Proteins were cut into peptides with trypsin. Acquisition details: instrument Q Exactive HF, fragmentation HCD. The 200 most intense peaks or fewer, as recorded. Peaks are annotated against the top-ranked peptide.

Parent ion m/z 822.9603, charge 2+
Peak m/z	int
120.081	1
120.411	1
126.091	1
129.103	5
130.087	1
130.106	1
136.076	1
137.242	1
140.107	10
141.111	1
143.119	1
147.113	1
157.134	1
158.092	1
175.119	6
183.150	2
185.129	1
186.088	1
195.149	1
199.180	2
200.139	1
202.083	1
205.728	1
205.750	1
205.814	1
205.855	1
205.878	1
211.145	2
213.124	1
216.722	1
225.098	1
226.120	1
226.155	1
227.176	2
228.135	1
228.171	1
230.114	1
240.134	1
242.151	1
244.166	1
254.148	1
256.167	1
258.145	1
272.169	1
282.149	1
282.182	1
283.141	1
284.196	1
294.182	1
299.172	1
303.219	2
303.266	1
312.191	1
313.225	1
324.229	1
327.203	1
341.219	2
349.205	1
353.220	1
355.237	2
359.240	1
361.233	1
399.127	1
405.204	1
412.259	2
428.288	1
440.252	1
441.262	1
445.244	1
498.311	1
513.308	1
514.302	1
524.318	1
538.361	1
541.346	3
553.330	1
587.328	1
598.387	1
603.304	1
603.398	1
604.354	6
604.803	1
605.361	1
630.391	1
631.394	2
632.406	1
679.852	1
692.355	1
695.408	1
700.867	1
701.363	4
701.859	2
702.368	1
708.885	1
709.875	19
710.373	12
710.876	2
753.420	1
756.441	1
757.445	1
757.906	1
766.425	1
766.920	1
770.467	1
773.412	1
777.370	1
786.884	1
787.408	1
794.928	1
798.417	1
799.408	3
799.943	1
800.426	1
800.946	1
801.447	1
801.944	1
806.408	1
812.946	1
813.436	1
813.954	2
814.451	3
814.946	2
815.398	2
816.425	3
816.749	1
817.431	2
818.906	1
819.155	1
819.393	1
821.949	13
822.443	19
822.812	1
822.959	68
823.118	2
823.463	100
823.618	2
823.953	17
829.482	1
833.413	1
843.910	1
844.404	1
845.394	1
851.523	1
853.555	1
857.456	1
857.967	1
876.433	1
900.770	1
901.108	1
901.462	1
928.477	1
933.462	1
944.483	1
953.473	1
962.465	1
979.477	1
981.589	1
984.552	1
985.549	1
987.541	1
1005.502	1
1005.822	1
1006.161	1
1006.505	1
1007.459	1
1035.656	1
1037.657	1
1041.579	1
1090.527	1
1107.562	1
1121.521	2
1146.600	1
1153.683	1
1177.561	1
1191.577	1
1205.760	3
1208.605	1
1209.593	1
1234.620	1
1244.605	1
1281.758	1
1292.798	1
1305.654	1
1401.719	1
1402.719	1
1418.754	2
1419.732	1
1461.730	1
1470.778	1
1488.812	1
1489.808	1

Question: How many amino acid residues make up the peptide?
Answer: 14 residues long.

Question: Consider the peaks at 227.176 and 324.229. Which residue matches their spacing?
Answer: The spacing of 97.053 matches proline (P), whose residue mass is 97.053.

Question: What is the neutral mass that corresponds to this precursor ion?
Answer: The expression (m/z − 1.00728) × 2 evaluates to 1643.906 Da.

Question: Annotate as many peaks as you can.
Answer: p++ 13C (823.463), p++ (822.959), y(12)++ (709.875), y(12)++ 13C (710.373), y(1) (175.119), y(5) (604.354), y(6)-H2O (701.363), p-NH3++ (814.451), y(7) (816.425), y(7)-NH3 (799.408), y(12)++ 13C2 (710.876), p-H2O++ (813.954), a(2) (199.180), y(7) 13C (817.431), p-NH3++ 13C (814.946), b(2) (227.176), internal LP-CO (183.150), y(12) (1418.754), internal LP (211.145), y(8)-NH3 (962.465), y(13)++ (766.425), y(10) (1208.605), y(5) 13C (605.361), internal PLTQ (440.252), y(12)-NH3 (1401.719), internal PLT-H2O (294.182), internal PLT (312.191), y(10)-NH3 (1191.577), y(9) (1107.562), b(7) (829.482), b(9) (1041.579), y(5)-NH3 (587.328), y(6)-H2O 13C (702.368), y(8) (979.477), y(12)-H2O++ (700.867), y(9)-NH3 (1090.527), y(7)-H2O (798.417), b(13) (1470.778), y(1)-NH3 (158.092), b(3) (324.229), y(10)++ (604.803), y(12)-NH3 13C (1402.719), imm. Y (136.076), y(13)-NH3++ (757.906), internal TQ (230.114), b(5) (538.361)

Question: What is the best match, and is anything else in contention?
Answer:
1. LLPLTQYPDSSVRR, 0.99

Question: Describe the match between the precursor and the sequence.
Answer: Computed m/z 822.9570, giving +4.0 ppm error.

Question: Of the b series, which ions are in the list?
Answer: b2, b3, b5, b7, b9 and b13.

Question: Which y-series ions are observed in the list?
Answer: y1, y5, y7, y8, y9, y10, y12 and y13.

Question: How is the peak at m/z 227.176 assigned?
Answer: Peak at m/z 227.176, assigned b(2): the first 2 residues (LL), charge 1+.